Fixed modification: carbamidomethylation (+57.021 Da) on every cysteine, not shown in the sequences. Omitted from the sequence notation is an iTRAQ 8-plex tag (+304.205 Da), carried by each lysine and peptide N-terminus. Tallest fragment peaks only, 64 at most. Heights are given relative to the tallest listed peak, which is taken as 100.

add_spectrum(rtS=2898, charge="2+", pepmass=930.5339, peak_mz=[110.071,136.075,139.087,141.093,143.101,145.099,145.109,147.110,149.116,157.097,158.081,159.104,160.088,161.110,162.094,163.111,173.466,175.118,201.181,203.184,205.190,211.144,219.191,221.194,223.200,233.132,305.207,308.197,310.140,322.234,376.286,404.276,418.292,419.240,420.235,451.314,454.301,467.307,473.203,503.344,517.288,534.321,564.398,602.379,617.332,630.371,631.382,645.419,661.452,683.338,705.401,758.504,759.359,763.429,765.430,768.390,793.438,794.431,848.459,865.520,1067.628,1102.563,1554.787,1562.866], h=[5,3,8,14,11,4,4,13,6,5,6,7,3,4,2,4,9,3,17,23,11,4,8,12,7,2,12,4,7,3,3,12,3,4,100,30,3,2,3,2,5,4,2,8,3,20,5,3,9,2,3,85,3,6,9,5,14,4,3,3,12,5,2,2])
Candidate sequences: {"DPIYPPDPPIK": "99%"}
Mods: only the fixed ones | Monoisotopic mass: 1859.0654 Da | Explained intensity: 52% | Cleavages seen: 8 of 10 | Measured neutral mass: 1859.053 Da | Stretches of unproven order: P5-D7
Peak identities: immonium Y at 136.075; int PI at 211.144; int PPI at 308.197; int PPD at 310.140; b1 at 420.235; y1 at 451.314; int YPPD at 473.203; b2 at 517.288; y7++ at 534.321; y2 at 564.398; a3 at 602.379; b3 at 630.371; y3 at 661.452; int PIYPPD at 683.338; y4 at 758.504; b4 at 793.438; y7 at 1067.628; b7 at 1102.563

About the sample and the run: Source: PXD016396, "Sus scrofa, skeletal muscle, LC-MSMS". The analysed material came from Sus scrofa domesticus. Sample details: run type: fraction series; strain: Duroc x Landrace x Large White crossbred; material: longissimus dorsi skeletal muscle; multiplexed diets: control (1.31% lysine), lysine deficiency (0.83% lysine), lysine rescue, pooled reference; fraction: 10. The digestion used trypsin. MS/MS on Orbitrap Fusion, fragmentation by HCD.